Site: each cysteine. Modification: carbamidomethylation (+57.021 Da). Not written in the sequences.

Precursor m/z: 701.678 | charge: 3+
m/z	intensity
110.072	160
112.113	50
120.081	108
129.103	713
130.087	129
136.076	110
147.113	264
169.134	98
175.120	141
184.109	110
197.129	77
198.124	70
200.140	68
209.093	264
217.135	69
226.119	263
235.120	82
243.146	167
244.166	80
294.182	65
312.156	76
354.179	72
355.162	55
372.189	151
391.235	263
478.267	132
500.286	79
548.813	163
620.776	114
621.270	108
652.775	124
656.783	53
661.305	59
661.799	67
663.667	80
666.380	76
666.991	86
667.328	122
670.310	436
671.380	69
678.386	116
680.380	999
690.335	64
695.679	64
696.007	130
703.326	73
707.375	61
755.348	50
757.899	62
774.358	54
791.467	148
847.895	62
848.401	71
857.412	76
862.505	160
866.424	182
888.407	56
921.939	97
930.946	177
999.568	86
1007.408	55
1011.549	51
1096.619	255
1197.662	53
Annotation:
* 110.072 = imm. H
* 120.081 = imm. F
* 129.103 = y(1)-18
* 130.087 = y(1)-17
* 147.113 = y(1)
* 226.119 = b(2)-17
* 235.120 = internal-PH
* 243.146 = b(2)
* 294.182 = y(2)
* 354.179 = b(3)-18
* 355.162 = b(3)-17
* 372.189 = b(3)
* 391.235 = y(3)
* 478.267 = y(4)
* 500.286 = y(9)^2
* 548.813 = y(10)^2
* 621.270 = b(11)^2
* 656.783 = b(12)^2
* 663.667 = y(18)^3
* 678.386 = y(6)
* 695.679 = prec-18^3
* 696.007 = prec-17^3
* 707.375 = y(13)^2
* 757.899 = y(14)^2
* 791.467 = y(7)
* 847.895 = b(16)-18^2
* 848.401 = b(16)-18^2 iso1
* 857.412 = y(16)-18^2
* 862.505 = y(8)
* 866.424 = y(16)^2
* 921.939 = y(17)-18^2
* 930.946 = y(17)^2
* 999.568 = y(9)
* 1007.408 = b(9)
* 1096.619 = y(10)
* 1197.662 = y(11)
Suggested sequence: NKEGCTSETPHALTVSPFK (very high, 99%)
PTMs: only the fixed ones; Molecular formula: C90H143N25O31S; Theoretical neutral mass: 2102.0103 Da; Matched intensity: 57%; Source protein: Kinesin-like protein KIF13A (KIF13A, Q9H1H9); Protein positions: 1439-1457; Organism: Homo sapiens; Precursor neutral mass: 2102.012 Da

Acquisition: Taxon: Homo sapiens. Conditions of this sample: material: bladder tissue; method: LC-MS/MS, Q Exactive HF. The proteins were cleaved with trypsin. Peptides were fragmented with HCD.